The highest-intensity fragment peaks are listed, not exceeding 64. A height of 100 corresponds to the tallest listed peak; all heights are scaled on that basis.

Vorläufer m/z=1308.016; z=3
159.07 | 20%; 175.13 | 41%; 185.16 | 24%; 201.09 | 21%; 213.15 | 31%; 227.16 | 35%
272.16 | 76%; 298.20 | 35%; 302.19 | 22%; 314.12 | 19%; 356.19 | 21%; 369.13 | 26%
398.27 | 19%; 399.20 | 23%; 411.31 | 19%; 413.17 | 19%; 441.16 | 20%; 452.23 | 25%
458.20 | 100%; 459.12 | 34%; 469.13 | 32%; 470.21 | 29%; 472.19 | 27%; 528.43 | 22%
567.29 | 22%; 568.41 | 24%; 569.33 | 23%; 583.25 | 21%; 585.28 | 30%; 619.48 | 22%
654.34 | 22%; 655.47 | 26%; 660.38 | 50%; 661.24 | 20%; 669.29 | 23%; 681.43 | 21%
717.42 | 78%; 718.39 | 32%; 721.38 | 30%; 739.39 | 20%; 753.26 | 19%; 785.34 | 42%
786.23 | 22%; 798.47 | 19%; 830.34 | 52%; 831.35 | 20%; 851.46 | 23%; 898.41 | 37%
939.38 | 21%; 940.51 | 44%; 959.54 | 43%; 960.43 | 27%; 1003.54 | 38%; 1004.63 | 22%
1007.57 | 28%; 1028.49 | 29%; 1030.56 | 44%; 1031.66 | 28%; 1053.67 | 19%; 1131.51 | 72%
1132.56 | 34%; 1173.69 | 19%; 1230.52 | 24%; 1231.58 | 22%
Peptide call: LVLNQLGLSDVVTTPEAATDAELIDLVTAELGSDWPR
Estimated confidence: probable
Mods: none; Elemental formula: C173H281N43O60; Theoretical neutral mass: 3921.0259 Da; Share of listed intensity explained: 53%; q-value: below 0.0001; Species: Mycolicibacterium smegmatis; Neutral mass: 3921.026 Da
Peak labels: 175.13 [y1], 272.16 [y2], 458.20 [y3], 660.38 [y5], 717.42 [y6], 830.34 [y7], 959.54 [y8], 1030.56 [y9], 1131.51 [y10], 1230.52 [y11], 213.15 [b2], 568.41 [b5], 681.43 [b6], 851.46 [b8], 1053.67 [b10], 441.16 [y3-NH3], 721.38 [b7-NH3], 185.16 [a2], 298.20 [a3], 159.07 [imm(W)], 459.12 [y3 13C], 661.24 [y5 13C], 718.39 [y6 13C], 831.35 [y7 13C], 960.43 [y8 13C], 1031.66 [y9 13C], 1132.56 [y10 13C], 1231.58 [y11 13C]

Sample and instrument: Organism: Mycolicibacterium smegmatis. The sample: material: whole cells; medium: Middlebrook 7H9; time: mid-exponential phase (OD600 0.8); genotype: wild type. Digest: trypsin. The experiment used Orbitrap Fusion as its mass spectrometer. Fragment m/z values are accurate only to about 0.5.